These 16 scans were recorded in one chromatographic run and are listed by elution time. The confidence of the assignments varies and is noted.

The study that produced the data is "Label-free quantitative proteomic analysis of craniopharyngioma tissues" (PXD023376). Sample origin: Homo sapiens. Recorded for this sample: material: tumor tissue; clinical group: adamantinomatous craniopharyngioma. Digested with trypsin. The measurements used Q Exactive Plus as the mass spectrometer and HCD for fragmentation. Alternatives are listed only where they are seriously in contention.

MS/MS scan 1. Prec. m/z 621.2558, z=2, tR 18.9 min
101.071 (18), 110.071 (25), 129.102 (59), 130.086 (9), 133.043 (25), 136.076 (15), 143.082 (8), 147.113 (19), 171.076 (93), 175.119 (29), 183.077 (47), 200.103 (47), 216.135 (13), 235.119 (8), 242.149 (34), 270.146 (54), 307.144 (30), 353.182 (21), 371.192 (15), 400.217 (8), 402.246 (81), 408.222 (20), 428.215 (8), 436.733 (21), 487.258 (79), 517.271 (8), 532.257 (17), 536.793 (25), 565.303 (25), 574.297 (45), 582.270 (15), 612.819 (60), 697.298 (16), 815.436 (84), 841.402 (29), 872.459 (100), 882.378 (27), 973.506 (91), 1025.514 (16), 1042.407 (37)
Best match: AQC[Carbamidomethyl]GQDFQC[Carbamidomethyl]K (secure, 99%)
PTMs: carbamidomethylation on C3 and carbamidomethylation on C9
Precursor error: +0.4 ppm
Bond coverage: 6 of 9
Peak annotations: imm(Q) at 101.071 | y1-H2O at 129.102 | y1-NH3 at 130.086 | imm(C(cam)) at 133.043 | y1 at 147.113 | b2-NH3 at 183.077 | b2 at 200.103 | y2 at 307.144 | y4 at 582.270 | y5 at 697.298 | y7 at 882.378 | y8 at 1042.407

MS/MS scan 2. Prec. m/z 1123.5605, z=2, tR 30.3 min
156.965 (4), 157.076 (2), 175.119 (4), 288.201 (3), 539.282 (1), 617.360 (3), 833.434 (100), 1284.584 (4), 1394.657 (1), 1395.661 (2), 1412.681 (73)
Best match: none found

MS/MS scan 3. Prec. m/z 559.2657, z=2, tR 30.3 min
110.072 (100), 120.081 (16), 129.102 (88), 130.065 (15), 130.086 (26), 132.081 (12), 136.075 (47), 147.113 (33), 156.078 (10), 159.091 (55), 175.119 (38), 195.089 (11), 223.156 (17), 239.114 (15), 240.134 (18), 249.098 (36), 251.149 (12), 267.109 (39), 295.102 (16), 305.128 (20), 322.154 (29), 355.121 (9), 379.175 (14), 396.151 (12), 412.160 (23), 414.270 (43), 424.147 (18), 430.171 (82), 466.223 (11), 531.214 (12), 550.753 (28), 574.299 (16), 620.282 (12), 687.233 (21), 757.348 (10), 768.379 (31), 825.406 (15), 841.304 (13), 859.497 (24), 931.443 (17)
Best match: WYGHC[Carbamidomethyl]PGLK (secure, 99%)
PTMs: carbamidomethylation on C5
Precursor error: -0.6 ppm
Bond coverage: 5 of 8
Peak annotations: imm(H) at 110.072 | y1-H2O at 129.102 | y1-NH3 at 130.086 | imm(Y) at 136.075 | y1 at 147.113 | imm(W) at 159.091 | internal GH at 195.089 | a2 at 322.154 | a3 at 379.175 | y4 at 414.270 | y8++ at 466.223 | parent-NH3++ at 550.753 | y5 at 574.299 | y7 at 768.379 | y8 at 931.443

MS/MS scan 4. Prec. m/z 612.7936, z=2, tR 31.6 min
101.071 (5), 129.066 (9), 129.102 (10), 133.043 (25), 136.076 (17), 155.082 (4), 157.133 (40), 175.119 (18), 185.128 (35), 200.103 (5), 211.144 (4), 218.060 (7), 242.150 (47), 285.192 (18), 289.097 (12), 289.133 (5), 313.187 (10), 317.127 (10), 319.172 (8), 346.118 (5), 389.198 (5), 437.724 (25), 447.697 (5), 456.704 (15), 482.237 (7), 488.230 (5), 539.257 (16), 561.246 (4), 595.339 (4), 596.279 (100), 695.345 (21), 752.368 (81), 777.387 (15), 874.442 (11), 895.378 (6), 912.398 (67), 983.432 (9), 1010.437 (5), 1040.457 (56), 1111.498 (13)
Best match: LAGAC[Carbamidomethyl]GVGGYGSR (secure, 99%)
PTMs: carbamidomethylation on C5
Precursor error: +0.8 ppm
Bond coverage: 11 of 12
Peak annotations: internal AG-CO at 101.071 | internal AG at 129.066 | imm(C(cam)) at 133.043 | imm(Y) at 136.076 | a2 at 157.133 | y1 at 175.119 | b2 at 185.128 | internal AGA at 200.103 | internal C[Carbamidomethyl]G at 218.060 | b3 at 242.150 | a4 at 285.192 | internal GAC[Carbamidomethyl] at 289.097 | b4 at 313.187 | internal C[Carbamidomethyl]GV at 317.127 | y3 at 319.172 | internal GAC[Carbamidomethyl]G at 346.118 | y9-H2O++ at 447.697 | y9++ at 456.704 | y4 at 482.237 | y5 at 539.257 | y6 at 596.279 | y7 at 695.345 | y8 at 752.368 | y9-NH3 at 895.378 | y9 at 912.398 | y10 at 983.432 | y11 at 1040.457 | y12 at 1111.498

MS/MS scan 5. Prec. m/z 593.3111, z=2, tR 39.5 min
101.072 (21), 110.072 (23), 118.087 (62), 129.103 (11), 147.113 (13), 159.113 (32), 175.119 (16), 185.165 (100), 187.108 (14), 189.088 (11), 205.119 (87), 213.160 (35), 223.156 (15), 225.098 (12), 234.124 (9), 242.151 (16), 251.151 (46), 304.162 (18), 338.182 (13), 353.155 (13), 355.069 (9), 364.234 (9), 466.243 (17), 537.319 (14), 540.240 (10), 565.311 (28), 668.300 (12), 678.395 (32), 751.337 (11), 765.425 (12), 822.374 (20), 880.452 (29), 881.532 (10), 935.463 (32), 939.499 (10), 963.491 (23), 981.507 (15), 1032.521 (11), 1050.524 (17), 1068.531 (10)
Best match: VLQSHISDTSV (secure, 99%)
PTMs: none
Precursor error: +3.3 ppm
Bond coverage: 7 of 10
Peak annotations: imm(Q) at 101.072 | imm(H) at 110.072 | y1 at 118.087 | a2 at 185.165 | y2-H2O at 187.108 | internal TS at 189.088 | y2 at 205.119 | b2 at 213.160 | internal HI-CO at 223.156 | internal SH at 225.098 | internal LQ at 242.151 | internal HI at 251.151 | internal SHI at 338.182 | internal QSH at 353.155 | internal LQSH at 466.243 | a5 at 537.319 | b5 at 565.311 | b6 at 678.395 | b7 at 765.425 | b8 at 880.452 | b9-H2O at 963.491 | b9 at 981.507 | b10-H2O at 1050.524 | b10 at 1068.531

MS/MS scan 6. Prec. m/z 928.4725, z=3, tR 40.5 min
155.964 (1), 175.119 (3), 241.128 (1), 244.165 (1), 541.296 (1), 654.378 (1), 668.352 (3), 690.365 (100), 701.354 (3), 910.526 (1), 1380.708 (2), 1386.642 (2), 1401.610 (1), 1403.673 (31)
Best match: LRPWDFQSHLVFC[Carbamidomethyl]RFDKFLDR picked at isotope +1 (uncertain, 55%)
Peak annotations: y1 at 175.119 | b5 at 668.352 | b11++ at 690.365 | y10-NH3 at 1386.642 | y10 at 1403.673

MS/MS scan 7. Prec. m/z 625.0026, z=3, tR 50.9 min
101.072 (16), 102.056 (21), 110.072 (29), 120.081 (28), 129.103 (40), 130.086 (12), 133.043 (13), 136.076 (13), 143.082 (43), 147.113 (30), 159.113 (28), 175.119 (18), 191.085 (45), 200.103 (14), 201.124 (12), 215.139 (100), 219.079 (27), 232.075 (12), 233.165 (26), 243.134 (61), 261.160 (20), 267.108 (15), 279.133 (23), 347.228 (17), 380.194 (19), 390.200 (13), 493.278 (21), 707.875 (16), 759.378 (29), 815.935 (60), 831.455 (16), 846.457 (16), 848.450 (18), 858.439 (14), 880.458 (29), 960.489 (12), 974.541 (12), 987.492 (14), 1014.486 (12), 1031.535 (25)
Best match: LEAQQESLKEEQLSLK (probable, 90%)
PTMs: none
Precursor error: +1.0 ppm
Bond coverage: 5 of 15
Peak annotations: imm(Q) at 101.072 | imm(E) at 102.056 | y1-H2O at 129.103 | y1-NH3 at 130.086 | y1 at 147.113 | a2 at 215.139 | b2 at 243.134 | y3 at 347.228 | y12-NH3++ at 707.875 | y14++ at 815.935 | y7 at 846.457 | y15++ at 880.458

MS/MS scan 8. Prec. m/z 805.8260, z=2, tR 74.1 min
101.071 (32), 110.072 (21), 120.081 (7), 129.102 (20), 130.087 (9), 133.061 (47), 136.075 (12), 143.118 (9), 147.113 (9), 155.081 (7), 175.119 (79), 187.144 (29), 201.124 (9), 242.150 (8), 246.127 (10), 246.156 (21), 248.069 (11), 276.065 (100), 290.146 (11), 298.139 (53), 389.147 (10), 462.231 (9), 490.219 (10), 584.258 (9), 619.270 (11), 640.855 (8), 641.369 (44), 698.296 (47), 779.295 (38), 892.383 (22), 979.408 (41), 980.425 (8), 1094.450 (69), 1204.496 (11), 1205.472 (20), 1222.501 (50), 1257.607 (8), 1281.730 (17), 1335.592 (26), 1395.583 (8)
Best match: DC[Carbamidomethyl]LQN[Deamidated]SLC[Carbamidomethyl]EAEDR (secure, 99%)
PTMs: carbamidomethylation on C2, deamidation on N5 and carbamidomethylation on C8
Precursor error: +1.6 ppm
Bond coverage: 10 of 12
Peak annotations: imm(Q) at 101.071 | y1 at 175.119 | internal SL at 201.124 | internal LQ at 242.150 | a2 at 248.069 | b2 at 276.065 | y2 at 290.146 | b3 at 389.147 | y4 at 490.219 | y5 at 619.270 | y6 at 779.295 | y7 at 892.383 | y8 at 979.408 | y9 at 1094.450 | y10-H2O at 1204.496 | y10-NH3 at 1205.472 | y10 at 1222.501 | y11 at 1335.592

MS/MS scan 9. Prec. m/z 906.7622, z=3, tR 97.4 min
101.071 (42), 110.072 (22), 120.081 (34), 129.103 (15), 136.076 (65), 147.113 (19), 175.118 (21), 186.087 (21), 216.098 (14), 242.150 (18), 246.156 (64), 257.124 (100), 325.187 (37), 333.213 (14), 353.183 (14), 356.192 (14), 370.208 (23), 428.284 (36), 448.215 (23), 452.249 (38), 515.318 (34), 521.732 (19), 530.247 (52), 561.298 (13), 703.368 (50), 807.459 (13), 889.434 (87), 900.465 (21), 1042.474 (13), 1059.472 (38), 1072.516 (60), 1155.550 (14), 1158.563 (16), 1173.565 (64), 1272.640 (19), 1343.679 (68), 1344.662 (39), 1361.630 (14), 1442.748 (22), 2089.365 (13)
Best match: C[Carbamidomethyl]QNSK[Carbamidomethyl]LEAAVAQSEQQGEAALSDAR (outside chance, 35%)
Peak annotations: imm(Q) at 101.071 | y1 at 175.118 | y4-NH3++ at 216.098 | internal AAV at 242.150 | y2 at 246.156 | internal AVAQ at 370.208 | y4 at 448.215 | b9-NH3++ at 521.732 | b9++ at 530.247 | y5 at 561.298 | y7 at 703.368 | y9 at 889.434 | b9-NH3 at 1042.474 | b9 at 1059.472 | b10 at 1158.563 | y13 at 1361.630

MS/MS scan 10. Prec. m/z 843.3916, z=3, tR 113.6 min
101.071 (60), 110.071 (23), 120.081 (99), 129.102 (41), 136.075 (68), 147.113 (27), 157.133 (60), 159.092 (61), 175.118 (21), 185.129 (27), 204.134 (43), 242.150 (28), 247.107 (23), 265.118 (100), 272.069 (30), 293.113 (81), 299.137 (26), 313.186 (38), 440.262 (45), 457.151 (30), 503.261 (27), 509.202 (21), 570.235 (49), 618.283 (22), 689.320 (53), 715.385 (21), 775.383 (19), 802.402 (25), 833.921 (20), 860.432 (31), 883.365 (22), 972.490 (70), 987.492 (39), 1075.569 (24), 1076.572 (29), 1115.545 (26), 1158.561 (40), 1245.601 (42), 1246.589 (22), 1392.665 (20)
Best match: KDSSLC[Carbamidomethyl]KLC[Carbamidomethyl]MGSGLNLC[Carbamidomethyl]EPNNK picked at isotope +3 (uncertain, 55%)
Peak annotations: y1-H2O at 129.102 | y1 at 147.113 | y10 at 1158.561 | y11 at 1245.601

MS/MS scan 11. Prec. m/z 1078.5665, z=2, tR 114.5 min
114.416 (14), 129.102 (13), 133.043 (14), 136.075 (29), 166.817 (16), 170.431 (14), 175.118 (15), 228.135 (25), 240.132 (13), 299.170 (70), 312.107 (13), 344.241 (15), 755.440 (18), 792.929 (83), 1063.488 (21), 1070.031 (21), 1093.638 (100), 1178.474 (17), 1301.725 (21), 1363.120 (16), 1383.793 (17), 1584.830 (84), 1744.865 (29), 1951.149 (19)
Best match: NLALC[Carbamidomethyl]PAN[Deamidated]HAPLQEAAVIPR (probable, 85%)
PTMs: carbamidomethylation on C5 and deamidation on N8
Precursor error: -1.1 ppm
Bond coverage: 8 of 19
Peak annotations: imm(C(cam)) at 133.043 | y1 at 175.118 | b2 at 228.135 | b3 at 299.170 | y7 at 755.440 | y15++ at 792.929 | b10 at 1063.488 | y10 at 1093.638 | y12 at 1301.725 | y15 at 1584.830 | y16 at 1744.865

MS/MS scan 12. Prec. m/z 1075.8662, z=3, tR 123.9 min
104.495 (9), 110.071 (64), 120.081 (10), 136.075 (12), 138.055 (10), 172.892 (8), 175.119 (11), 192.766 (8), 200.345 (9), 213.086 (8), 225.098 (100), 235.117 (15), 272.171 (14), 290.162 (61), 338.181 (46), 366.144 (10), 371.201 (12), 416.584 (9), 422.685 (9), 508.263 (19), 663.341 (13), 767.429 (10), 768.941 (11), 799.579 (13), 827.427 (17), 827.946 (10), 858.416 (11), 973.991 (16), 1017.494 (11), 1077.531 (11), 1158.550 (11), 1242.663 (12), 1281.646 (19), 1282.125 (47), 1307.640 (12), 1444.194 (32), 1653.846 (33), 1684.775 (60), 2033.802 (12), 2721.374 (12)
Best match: HSLPDLPYDYGALEPHINAQIMQLHHSK picked at isotope +1 (outside chance, 30%) or HSLPDLPYDYGALEPHIN[Deamidated]AQIMQLHHSK (outside chance, 10%)
The 1 Da shift has two readings: isotope or deamidation.
Peak annotations, taking the likeliest candidate: imm(H) at 110.071 | imm(Y) at 136.075 | internal PD at 213.086 | b2 at 225.098 | internal PH at 235.117 | b3 at 338.181 | y3 at 371.201 | y4 at 508.263 | b6 at 663.341 | y14++ at 827.427 | y22++ at 1281.646 | y25++ at 1444.194 | y14 at 1653.846

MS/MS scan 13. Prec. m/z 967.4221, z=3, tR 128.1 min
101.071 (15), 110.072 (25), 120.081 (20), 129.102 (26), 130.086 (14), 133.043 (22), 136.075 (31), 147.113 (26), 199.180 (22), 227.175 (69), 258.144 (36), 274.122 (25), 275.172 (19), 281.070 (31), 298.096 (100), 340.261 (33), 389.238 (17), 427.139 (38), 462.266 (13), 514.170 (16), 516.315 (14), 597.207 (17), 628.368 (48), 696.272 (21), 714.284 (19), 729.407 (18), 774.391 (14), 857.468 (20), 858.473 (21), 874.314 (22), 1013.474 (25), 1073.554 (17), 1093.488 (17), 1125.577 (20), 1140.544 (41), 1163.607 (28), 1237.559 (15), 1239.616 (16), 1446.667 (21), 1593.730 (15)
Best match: C[Carbamidomethyl]HESTVC[Carbamidomethyl]PDYQSYFHTIEELQQK picked at isotope +1 (favoured, 80%) or C[Carbamidomethyl]HESTVC[Carbamidomethyl]PDYQ[Deamidated]SYFHTIEELQQK (outside chance, 10%)
The 1 Da shift has two readings: isotope or deamidation.
Peak annotations, taking the likeliest candidate: imm(Q) at 101.071 | imm(H) at 110.072 | imm(F) at 120.081 | y1-H2O at 129.102 | y1-NH3 at 130.086 | a1 at 133.043 | imm(Y) at 136.075 | y1 at 147.113 | y2-NH3 at 258.144 | y2 at 275.172 | b2 at 298.096 | b3 at 427.139 | b4 at 514.170 | y4 at 516.315 | b5-H2O at 597.207 | b6-H2O at 696.272 | b6 at 714.284 | y6 at 774.391 | b7 at 874.314 | y16++ at 1013.474 | y17++ at 1093.488 | y9 at 1125.577

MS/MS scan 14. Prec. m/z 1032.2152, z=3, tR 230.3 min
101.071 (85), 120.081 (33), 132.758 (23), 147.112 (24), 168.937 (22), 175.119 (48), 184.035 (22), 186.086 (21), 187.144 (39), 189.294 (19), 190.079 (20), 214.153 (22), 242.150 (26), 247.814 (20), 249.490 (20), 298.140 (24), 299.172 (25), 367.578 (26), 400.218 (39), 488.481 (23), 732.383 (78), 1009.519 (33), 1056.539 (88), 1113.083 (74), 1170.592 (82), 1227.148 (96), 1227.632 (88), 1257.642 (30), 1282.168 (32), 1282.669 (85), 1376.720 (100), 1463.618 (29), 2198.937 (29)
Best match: TLQGLQLDLPLEEETLSLPRDLESLDR picked at isotope +1 (favoured, 75%) or TLQGLQ[Deamidated]LDLPLEEETLSLPRDLESLDR (outside chance, 15%)
The 1 Da shift has two readings: isotope or deamidation.
Peak annotations, taking the likeliest candidate: imm(Q) at 101.071 | y1 at 175.119 | internal QG at 186.086 | a2 at 187.144 | internal LQ-CO at 214.153 | internal LQ at 242.150 | internal LQG at 299.172 | b4 at 400.218 | y6 at 732.383 | y18++ at 1056.539 | y19++ at 1113.083 | y20++ at 1170.592 | y21++ at 1227.148 | y22-H2O++ at 1282.168 | y11-H2O at 1282.669

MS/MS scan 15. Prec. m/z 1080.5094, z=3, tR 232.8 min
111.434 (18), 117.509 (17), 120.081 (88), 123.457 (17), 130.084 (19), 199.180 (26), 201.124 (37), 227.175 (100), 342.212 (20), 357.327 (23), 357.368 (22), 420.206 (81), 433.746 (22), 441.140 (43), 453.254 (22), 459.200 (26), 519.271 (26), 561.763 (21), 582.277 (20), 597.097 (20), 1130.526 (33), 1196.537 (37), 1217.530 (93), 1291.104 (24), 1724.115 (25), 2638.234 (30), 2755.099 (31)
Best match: VTSKSKESGLSDVSRPSFC[Carbamidomethyl]HSSC[Carbamidomethyl]GHVSEGK picked at isotope +3 (uncertain, 60%)
Peak annotations: imm(F) at 120.081 | y1-NH3 at 130.084 | b2 at 201.124 | y4 at 420.206 | y5 at 519.271 | b21-NH3++ at 1130.526 | b24++ at 1291.104

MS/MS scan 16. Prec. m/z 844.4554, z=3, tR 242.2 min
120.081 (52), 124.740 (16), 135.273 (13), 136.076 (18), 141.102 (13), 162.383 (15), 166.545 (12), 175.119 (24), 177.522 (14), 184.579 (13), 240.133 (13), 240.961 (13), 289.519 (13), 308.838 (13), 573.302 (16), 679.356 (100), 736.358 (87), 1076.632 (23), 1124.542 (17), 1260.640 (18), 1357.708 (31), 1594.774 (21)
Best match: FDILLDDLDTVPVSTLQRTNPR picked at isotope +3 (outside chance, 20%) or TM[Oxidation]QGEGPQLLLSEAVSRAAKAAGAR picked at isotope +3 (outside chance, 5%)
More than one peptide fits the precursor and some of the fragments.
Peak annotations, taking the likeliest candidate: imm(F) at 120.081 | y1 at 175.119 | b11 at 1260.640 | b12 at 1357.708